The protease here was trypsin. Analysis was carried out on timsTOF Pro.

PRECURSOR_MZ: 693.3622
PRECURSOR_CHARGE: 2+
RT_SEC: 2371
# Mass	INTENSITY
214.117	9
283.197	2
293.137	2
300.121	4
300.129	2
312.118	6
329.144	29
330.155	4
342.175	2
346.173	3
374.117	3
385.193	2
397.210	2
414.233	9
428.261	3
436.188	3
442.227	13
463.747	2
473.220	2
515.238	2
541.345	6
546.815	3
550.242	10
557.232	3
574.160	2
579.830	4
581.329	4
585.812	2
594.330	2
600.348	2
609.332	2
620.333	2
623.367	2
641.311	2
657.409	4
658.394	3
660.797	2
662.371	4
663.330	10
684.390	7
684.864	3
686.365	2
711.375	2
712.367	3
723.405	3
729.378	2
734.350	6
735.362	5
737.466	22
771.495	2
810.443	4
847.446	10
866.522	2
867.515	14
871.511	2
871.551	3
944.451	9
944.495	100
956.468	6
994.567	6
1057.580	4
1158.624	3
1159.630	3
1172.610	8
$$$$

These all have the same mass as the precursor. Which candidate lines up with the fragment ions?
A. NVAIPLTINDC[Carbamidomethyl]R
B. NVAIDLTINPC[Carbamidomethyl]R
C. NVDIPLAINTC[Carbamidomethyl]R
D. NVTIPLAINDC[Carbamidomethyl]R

Option C.

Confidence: confident, 99%
Interpreted peaks:
550.24,y4
663.33,y5
734.35,y6
847.45,y7
944.50,y8
1057.58,y9
1172.61,y10
214.12,b2
329.14,b3
442.23,b4
723.41,b7
463.75,y8-H2O++
312.12,b3-NH3
414.23,a4